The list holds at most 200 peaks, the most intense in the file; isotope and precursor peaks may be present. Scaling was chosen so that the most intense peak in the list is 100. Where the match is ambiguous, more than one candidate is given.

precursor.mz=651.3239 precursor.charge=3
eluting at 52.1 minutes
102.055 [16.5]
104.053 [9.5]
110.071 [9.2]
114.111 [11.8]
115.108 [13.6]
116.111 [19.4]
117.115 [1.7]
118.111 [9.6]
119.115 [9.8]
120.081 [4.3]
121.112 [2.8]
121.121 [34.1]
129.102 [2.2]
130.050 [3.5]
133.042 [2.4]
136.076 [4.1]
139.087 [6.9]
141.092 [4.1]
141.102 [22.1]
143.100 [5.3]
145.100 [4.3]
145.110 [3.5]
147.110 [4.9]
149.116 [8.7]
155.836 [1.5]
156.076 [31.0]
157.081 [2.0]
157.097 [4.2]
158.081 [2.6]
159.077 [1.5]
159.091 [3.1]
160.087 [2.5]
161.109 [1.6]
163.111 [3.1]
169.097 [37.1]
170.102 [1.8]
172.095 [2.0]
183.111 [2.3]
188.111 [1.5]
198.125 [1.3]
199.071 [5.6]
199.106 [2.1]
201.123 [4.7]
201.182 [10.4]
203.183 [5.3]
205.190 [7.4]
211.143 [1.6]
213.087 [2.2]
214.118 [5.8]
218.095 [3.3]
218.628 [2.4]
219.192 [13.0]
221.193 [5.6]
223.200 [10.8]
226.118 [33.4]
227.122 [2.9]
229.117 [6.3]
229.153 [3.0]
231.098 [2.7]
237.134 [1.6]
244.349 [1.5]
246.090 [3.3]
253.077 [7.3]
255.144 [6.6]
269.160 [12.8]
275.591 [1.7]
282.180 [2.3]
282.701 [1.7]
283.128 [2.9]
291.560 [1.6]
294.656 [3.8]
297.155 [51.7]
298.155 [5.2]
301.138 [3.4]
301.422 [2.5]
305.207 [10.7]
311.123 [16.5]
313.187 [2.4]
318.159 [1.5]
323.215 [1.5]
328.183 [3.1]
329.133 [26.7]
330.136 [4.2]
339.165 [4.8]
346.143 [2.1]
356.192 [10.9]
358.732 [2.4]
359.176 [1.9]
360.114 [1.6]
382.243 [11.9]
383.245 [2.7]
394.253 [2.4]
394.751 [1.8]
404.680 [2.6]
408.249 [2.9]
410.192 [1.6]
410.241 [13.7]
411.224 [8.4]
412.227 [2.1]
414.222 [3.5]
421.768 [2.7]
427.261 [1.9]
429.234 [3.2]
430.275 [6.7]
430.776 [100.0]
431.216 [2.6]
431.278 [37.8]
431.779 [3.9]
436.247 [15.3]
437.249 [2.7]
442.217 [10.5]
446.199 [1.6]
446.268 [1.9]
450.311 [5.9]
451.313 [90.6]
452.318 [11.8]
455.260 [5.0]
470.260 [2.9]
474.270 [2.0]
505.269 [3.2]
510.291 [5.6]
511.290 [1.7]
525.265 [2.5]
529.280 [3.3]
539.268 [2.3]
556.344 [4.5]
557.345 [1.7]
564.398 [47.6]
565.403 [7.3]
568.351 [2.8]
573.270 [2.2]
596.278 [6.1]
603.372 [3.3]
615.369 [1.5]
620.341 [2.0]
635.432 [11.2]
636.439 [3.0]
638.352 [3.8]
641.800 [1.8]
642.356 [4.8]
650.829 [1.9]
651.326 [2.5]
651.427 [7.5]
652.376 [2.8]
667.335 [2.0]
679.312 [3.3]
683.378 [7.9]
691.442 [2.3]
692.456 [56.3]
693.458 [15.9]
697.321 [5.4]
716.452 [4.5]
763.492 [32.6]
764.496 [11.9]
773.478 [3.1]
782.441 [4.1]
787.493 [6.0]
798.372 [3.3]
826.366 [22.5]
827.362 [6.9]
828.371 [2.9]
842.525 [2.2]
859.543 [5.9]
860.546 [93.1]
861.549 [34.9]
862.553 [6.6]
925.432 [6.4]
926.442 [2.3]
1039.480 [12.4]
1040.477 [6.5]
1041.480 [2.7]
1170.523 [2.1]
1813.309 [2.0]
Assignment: [iTRAQ8plex]-MC[Carbamidomethyl]TEVNMVDLVTVH (good, 90%)
Mods: an iTRAQ 8-plex tag on the N-terminus and carbamidomethylation on C2
Precursor error: -1.1 ppm
Matched intensity: 21%
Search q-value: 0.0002
Source protein: Angiotensin-converting enzyme (C7M84_002895, A0A3R7PPB7)
Location: 328-341
Organism: Penaeus vannamei
Precursor neutral mass: 1950.950 Da
Matched peaks: 102.055 is Imm-E, 104.053 is Imm-M, 110.071 is Imm-H, 114.111 is reporter, 115.108 is reporter, 116.111 is reporter, 117.115 is reporter, 118.111 is reporter, 119.115 is reporter, 121.112 is reporter, 121.121 is reporter, 133.042 is Imm-C(cam), 156.076 is y1, 157.081 is y1 13C, 237.134 is y2-H2O, 255.144 is y2, 356.192 is y3, 408.249 is a1, 436.247 is b1, 437.249 is y4-H2O, 455.260 is y4, 505.269 is y9-H2O 2+, 568.351 is y5, 596.278 is b2, 651.326 is p 3+, 679.312 is b3-H2O, 683.378 is y6, 697.321 is b3, 782.441 is y7, 798.372 is a4, 826.366 is b4, 827.362 is b4 13C, 828.371 is b4 13C2, 925.432 is b5, 926.442 is b5 13C, 1039.480 is b6, 1040.477 is b6 13C, 1041.480 is b6 13C2, 1170.523 is b7

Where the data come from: The biological material was derived from Penaeus vannamei. Conditions of this sample: material: hepatopancreas; treatment: white spot syndrome virus infection; time: 12 h post infection. The protein sample was treated with trypsin for digestion. Instrument for these spectra: Q Exactive HF.